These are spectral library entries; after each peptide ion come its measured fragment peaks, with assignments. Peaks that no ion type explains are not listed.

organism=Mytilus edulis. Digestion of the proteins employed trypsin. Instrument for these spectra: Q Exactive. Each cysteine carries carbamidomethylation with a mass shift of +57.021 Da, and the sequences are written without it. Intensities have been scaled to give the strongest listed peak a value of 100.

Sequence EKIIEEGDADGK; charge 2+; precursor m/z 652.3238
#1 [102.055]=4.8 <a1>
#2 [129.102]=100.0 <y1-H2O>
#3 [130.086]=3.5 <y1-NH3>
#4 [147.112]=11.8 <y1>
#5 [186.123]=3.9 <y2-H2O>
#6 [204.133]=25.2 <y2>
#7 [240.133]=59.0 <b2-H2O>
#8 [243.131]=3.1 <IE internal>
#9 [244.093]=1.9 <GDA internal>
#10 [258.143]=17.2 <b2>
#11 [319.161]=8.1 <y3>
#12 [353.217]=18.1 <b3-H2O>
#13 [371.226]=31.2 <b3>
#14 [390.196]=15.9 <y4>
#15 [484.309]=2.2 <b4>
#16 [505.220]=2.9 <y5>
#17 [544.230]=2.7 <y6-H2O>
#18 [562.245]=16.6 <y6>
#19 [643.811]=4.1 <precursor-NH3^2>
#20 [673.268]=4.2 <y7-H2O>
#21 [691.287]=16.7 <y7>
#22 [802.315]=11.2 <y8-H2O>
#23 [820.328]=26.4 <y8>
#24 [915.410]=2.2 <y9-H2O>
#25 [933.413]=39.0 <y9>
#26 [1046.498]=25.7 <y10>
Match confidence: 0.99

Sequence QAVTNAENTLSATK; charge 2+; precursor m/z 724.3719
#1 [101.071]=23.2 <a1>
#2 [102.055]=4.7 <immonium E>
#3 [129.102]=50.7 <y1-H2O>
#4 [130.086]=14.5 <y1-NH3>
#5 [147.112]=41.2 <y1>
#6 [159.076]=10.8 <SA internal>
#7 [172.107]=57.7 <a2>
#8 [173.128]=5.7 <VT-CO internal>
#9 [182.092]=46.8 <b2-H2O>
#10 [183.076]=53.3 <b2-NH3>
#11 [186.087]=5.1 <NA internal>
#12 [198.086]=13.4 <TN-H2O internal>
#13 [200.102]=100.0 <b2>
#14 [201.123]=12.9 <VT internal>
#15 [216.097]=39.2 <TN internal>
#16 [230.149]=5.6 <y2-H2O>
#17 [244.092]=16.5 <EN internal>
#18 [248.160]=30.9 <y2>
#19 [281.159]=21.7 <b3-H2O>
#20 [282.143]=35.5 <b3-NH3>
#21 [287.134]=5.1 <TNA internal>
#22 [297.118]=4.6 <NAE-H2O internal>
#23 [299.170]=46.5 <b3>
#24 [315.129]=56.9 <NAE internal>
#25 [315.163]=10.1 <VTN internal>
#26 [319.196]=32.5 <y3>
#27 [383.193]=13.8 <b4-NH3>
#28 [388.216]=6.8 <y4-H2O>
#29 [406.228]=51.8 <y4>
#30 [416.174]=10.6 <TNAE internal>
#31 [496.249]=4.7 <b5-H2O>
#32 [497.235]=5.1 <b5-NH3>
#33 [519.309]=21.6 <y5>
#34 [568.269]=20.3 <b6-NH3>
#35 [620.362]=19.8 <y6>
#36 [715.367]=47.4 <precursor-H2O^2>
#37 [734.401]=46.0 <y7>
#38 [845.434]=5.9 <y8-H2O>
#39 [863.443]=42.9 <y8>
#40 [911.418]=11.5 <b9-H2O>
#41 [934.481]=68.4 <y9>
#42 [1030.503]=5.7 <y10-H2O>
#43 [1031.497]=12.8 <y10-NH3>
#44 [1048.526]=53.8 <y10>
#45 [1131.551]=6.4 <y11-H2O>
#46 [1132.545]=36.3 <y11-NH3>
#47 [1149.568]=79.7 <y11>
#48 [1319.663]=12.3 <y13>
Match confidence: 0.99

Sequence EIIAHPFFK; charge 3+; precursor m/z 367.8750
#1 [84.045]=18.0 <immonium E-H2O>
#2 [84.081]=15.8 <immonium K-NH3>
#3 [86.097]=100.0 <immonium L/I>
#4 [102.055]=4.1 <a1>
#5 [110.071]=38.9 <immonium H>
#6 [120.081]=14.5 <immonium F>
#7 [129.102]=20.1 <y1-H2O>
#8 [130.086]=9.6 <y1-NH3>
#9 [147.113]=13.0 <y1>
#10 [157.133]=6.9 <IA-CO internal>
#11 [181.108]=11.4 <AH-CO internal>
#12 [185.128]=3.0 <IA internal>
#13 [209.103]=31.6 <AH internal>
#14 [215.139]=10.6 <a2>
#15 [217.133]=10.0 <PF-CO internal>
#16 [235.118]=5.9 <HP internal>
#17 [245.128]=17.6 <PF internal>
#18 [269.655]=2.7 <y4^2>
#19 [276.170]=3.6 <y2-H2O>
#20 [294.180]=24.8 <y2>
#21 [322.187]=12.5 <IAH internal>
#22 [338.183]=15.4 <y5^2>
#23 [373.702]=7.5 <y6^2>
#24 [382.188]=1.8 <HPF internal>
#25 [392.196]=7.9 <PFF internal>
#26 [430.242]=3.5 <y7^2>
#27 [441.248]=9.0 <y3>
#28 [453.226]=1.6 <AHPF internal>
#29 [520.293]=1.5 <y4-H2O>
#30 [529.252]=2.7 <HPFF internal>
#31 [538.301]=53.6 <y4>
#32 [675.360]=2.8 <y5>
#33 [746.399]=5.9 <y6>
Match confidence: 0.99

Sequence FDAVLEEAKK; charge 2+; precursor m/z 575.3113
#1 [84.045]=10.7 <immonium E-H2O>
#2 [84.081]=24.3 <immonium K-NH3>
#3 [86.097]=30.0 <immonium L/I>
#4 [88.039]=4.2 <immonium D>
#5 [102.055]=5.5 <immonium E>
#6 [120.081]=100.0 <immonium F>
#7 [129.102]=47.9 <y1-H2O>
#8 [130.086]=14.1 <y1-NH3>
#9 [143.118]=10.5 <AV-CO internal>
#10 [147.113]=13.9 <y1>
#11 [159.076]=4.7 <DA-CO internal>
#12 [171.112]=7.0 <AV internal>
#13 [187.071]=2.8 <DA internal>
#14 [200.139]=19.1 <AK internal>
#15 [215.138]=2.4 <LE-CO internal>
#16 [235.107]=31.3 <a2>
#17 [243.133]=9.9 <LE internal>
#18 [263.102]=59.8 <b2>
#19 [275.207]=11.2 <y2>
#20 [286.141]=5.9 <DAV internal>
#21 [330.128]=2.4 <EEA internal>
#22 [334.139]=38.3 <b3>
#23 [346.244]=13.5 <y3>
#24 [372.176]=7.7 <LEE internal>
#25 [405.211]=2.8 <a4>
#26 [433.208]=2.3 <b4>
#27 [443.215]=7.5 <LEEA internal>
#28 [457.276]=7.5 <y4-H2O>
#29 [475.285]=8.5 <y4>
#30 [586.318]=2.5 <y5-H2O>
#31 [604.330]=14.4 <y5>
#32 [717.413]=47.5 <y6>
#33 [816.483]=19.8 <y7>
#34 [887.522]=28.3 <y8>
#35 [1002.550]=16.2 <y9>
Match confidence: 0.99

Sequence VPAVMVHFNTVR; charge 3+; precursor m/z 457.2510
#1 [104.053]=24.5 <immonium M>
#2 [110.071]=88.9 <immonium H>
#3 [120.080]=96.9 <immonium F>
#4 [141.102]=45.9 <PA-CO internal>
#5 [143.117]=26.0 <AV-CO internal>
#6 [158.092]=3.5 <y1-NH3>
#7 [169.096]=53.5 <PA internal>
#8 [169.133]=16.3 <a2>
#9 [171.112]=22.4 <AV internal>
#10 [173.128]=16.9 <TV-CO internal>
#11 [175.118]=47.3 <y1>
#12 [197.128]=10.8 <b2>
#13 [201.122]=8.1 <TV internal>
#14 [203.120]=23.6 <VM-CO internal>
#15 [231.115]=19.0 <VM internal>
#16 [237.134]=11.1 <VH internal>
#17 [268.164]=30.4 <b3>
#18 [274.185]=3.4 <y2>
#19 [285.134]=8.5 <HF internal>
#20 [302.152]=13.2 <AVM internal>
#21 [368.174]=7.0 <MVH internal>
#22 [375.233]=8.0 <y3>
#23 [387.204]=48.9 <y6^2>
#24 [399.207]=19.7 <PAVM internal>
#25 [424.227]=19.5 <y11^3>
#26 [436.740]=14.7 <y7^2>
#27 [472.250]=3.8 <y4-NH3>
#28 [489.277]=33.5 <y4>
#29 [498.271]=3.3 <b5>
#30 [502.258]=18.7 <y8^2>
#31 [551.794]=17.8 <y9^2>
#32 [587.310]=21.1 <y10^2>
#33 [636.343]=100.0 <y5>
#34 [756.373]=3.7 <y6-NH3>
#35 [773.402]=81.0 <y6>
#36 [872.470]=43.3 <y7>
#37 [1003.508]=36.0 <y8>
#38 [1102.567]=6.1 <y9>
Match confidence: 0.99